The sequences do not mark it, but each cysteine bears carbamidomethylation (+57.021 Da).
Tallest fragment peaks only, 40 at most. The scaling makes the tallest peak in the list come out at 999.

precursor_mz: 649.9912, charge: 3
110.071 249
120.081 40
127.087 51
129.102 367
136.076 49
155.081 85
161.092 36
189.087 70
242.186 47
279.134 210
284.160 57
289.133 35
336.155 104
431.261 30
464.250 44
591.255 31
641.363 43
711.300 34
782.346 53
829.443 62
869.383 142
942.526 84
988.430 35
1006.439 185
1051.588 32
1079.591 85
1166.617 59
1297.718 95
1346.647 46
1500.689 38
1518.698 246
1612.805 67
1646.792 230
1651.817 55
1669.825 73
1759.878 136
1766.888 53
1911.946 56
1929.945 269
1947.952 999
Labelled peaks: 110.071 is imm. H, 127.087 is GP-CO internal, 136.076 is imm. Y, 155.081 is GP internal, 161.092 is a2, 189.087 is b2, 242.186 is LK internal, 279.134 is y2, 284.160 is b3-H2O, 289.133 is CK internal, 336.155 is y3, 464.250 is y4, 782.346 is y7, 829.443 is b8, 869.383 is y8, 942.526 is b9, 988.430 is y9-H2O, 1006.439 is y9, 1051.588 is a10, 1079.591 is b10, 1166.617 is b11, 1346.647 is y12, 1500.689 is y14-H2O, 1518.698 is y14, 1612.805 is b15, 1646.792 is y15, 1651.817 is b16-H2O, 1669.825 is b16, 1759.878 is y16, 1766.888 is b17, 1947.952 is parent
Sequences that fit:
1. STLKGDLNIHSASCKGPY: near certain
Modified residues: only the fixed ones | Monoisotopic mass: 1946.9520 Da | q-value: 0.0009 | Organism: Mus musculus | Observed mass: 1946.952 Da

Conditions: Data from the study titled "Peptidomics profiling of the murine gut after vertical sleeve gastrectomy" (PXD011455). Species sampled: Mus musculus. Conditions of this sample: extract: 80% acetonitrile supernatant, HLB solid phase extraction, reduced and alkylated peptides. No protease was used to prepare these peptides. What were the spectra measured on? Q Exactive.